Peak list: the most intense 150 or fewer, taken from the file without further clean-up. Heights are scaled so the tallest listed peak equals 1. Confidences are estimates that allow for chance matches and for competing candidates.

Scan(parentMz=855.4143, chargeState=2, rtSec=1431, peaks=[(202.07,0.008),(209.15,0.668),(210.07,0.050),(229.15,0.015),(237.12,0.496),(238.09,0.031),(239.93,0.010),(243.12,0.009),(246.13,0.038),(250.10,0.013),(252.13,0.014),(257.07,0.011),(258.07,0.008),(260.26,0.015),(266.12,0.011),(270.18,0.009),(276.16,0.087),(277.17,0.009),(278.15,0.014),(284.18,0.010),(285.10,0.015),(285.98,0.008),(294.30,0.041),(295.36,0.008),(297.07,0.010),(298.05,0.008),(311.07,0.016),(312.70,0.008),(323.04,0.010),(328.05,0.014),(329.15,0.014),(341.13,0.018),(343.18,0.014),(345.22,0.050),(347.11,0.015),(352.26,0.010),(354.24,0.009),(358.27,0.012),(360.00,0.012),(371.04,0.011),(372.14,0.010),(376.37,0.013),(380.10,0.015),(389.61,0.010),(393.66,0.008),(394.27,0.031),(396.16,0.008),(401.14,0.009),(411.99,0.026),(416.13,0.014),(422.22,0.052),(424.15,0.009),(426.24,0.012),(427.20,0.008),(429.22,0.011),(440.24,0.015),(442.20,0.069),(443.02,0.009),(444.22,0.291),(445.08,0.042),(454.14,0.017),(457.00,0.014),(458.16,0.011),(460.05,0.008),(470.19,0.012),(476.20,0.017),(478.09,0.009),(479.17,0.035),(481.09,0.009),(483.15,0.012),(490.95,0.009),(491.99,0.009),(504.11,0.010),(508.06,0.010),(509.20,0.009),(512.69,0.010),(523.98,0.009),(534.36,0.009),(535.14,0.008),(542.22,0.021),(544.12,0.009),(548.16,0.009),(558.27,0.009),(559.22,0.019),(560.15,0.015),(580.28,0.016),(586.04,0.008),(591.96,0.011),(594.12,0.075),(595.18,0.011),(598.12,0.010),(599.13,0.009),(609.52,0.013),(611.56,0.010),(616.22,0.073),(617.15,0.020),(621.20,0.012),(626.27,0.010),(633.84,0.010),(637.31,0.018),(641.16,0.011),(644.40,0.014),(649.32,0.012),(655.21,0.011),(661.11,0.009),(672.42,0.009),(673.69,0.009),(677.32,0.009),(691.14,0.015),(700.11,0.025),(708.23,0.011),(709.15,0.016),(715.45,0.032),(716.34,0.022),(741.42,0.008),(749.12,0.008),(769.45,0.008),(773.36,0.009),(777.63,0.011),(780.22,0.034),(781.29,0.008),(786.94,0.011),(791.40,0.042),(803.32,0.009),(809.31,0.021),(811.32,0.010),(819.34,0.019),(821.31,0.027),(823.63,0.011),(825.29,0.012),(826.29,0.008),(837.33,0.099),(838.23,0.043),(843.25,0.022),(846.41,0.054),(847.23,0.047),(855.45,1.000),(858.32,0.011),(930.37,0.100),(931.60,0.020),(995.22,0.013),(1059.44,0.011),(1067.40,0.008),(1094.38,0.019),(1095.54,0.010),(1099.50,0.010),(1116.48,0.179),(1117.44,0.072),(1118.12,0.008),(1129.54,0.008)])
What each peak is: [(246.13, "y(2) +AR"), (345.22, "y(3) +V"), (444.22, "y(4) +V"), (559.22, "y(5) +D"), (616.22, "y(6) +G"), (715.45, "y(7) +V"), (930.37, "y(9) +SQ"), (1116.48, "y(11) +GE"), (237.12, "b(2) +HV"), (479.17, "b(5) +GQG"), (594.12, "b(6) +D"), (780.22, "b(8) +GE"), (1094.38, "b(11) +SQV"), (229.15, "y(2)-NH3"), (328.05, "y(3)-NH3"), (542.22, "y(5)-NH3"), (276.16, "b(3)-H2O"), (209.15, "a(2)"), (394.27, "a(4)"), (846.41, "p-H2O++"), (445.08, "y(4) M+1"), (595.18, "b(6) M+1"), (617.15, "y(6) M+1"), (781.29, "b(8) M+1"), (1095.54, "b(11) M+1"), (1117.44, "y(11) M+1")]
Top candidate: HVGQGDGESQVGDVVAR
Match confidence: confident
Modified residues: none; Chemical formula: C69H112N24O27; Bond coverage: 10 of 16; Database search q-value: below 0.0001; Taxon: Bacillus subtilis; Precursor neutral mass: 1708.814 Da

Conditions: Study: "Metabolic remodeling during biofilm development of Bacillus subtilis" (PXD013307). Species: Bacillus subtilis subsp. subtilis NCIB 3610 = ATCC 6051 = DSM 10. Sample conditions: strain: NCIB 3610; material: pellicle biofilm cells; time: 28 h. Proteins were cut into peptides with trypsin. Fragment ions were generated by HCD. Expect fragment mass errors of up to 0.5 m/z.